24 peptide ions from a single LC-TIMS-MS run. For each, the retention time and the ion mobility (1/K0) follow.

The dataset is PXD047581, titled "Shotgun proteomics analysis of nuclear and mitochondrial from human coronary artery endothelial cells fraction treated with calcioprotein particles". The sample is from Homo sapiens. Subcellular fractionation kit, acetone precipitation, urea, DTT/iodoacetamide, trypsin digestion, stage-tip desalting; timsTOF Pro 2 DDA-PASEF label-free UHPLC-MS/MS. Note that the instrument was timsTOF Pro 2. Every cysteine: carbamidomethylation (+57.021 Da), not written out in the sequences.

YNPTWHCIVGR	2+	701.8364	20.6	0.963
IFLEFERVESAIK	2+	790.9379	39.6	1.064
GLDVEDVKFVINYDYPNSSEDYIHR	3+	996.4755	42.8	1.064
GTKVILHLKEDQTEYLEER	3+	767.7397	21.4	0.966
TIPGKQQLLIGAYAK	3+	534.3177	24.8	0.839
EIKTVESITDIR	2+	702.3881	23.8	1.002
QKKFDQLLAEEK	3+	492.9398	14.0	0.792
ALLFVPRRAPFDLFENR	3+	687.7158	44.1	0.910
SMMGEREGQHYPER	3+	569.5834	8.7	0.818
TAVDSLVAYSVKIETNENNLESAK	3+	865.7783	40.8	1.081
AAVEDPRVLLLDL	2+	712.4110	50.8	0.981
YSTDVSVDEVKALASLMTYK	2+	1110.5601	48.7	1.256
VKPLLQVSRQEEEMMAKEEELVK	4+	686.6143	35.4	0.959
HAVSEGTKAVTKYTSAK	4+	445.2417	8.8	0.780
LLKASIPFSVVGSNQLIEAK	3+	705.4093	42.4	0.907
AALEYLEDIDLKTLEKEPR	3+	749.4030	41.4	0.943
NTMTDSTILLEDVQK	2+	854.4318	35.4	1.086
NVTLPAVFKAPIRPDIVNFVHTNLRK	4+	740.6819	43.6	1.014
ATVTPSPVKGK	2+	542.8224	7.9	0.889
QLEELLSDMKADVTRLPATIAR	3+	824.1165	47.1	1.003
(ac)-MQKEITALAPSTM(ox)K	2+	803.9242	30.6	1.069
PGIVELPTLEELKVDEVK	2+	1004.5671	44.8	1.151
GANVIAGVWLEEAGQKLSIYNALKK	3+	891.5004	47.7	1.129
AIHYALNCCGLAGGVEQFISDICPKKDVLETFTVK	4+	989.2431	50.7	1.158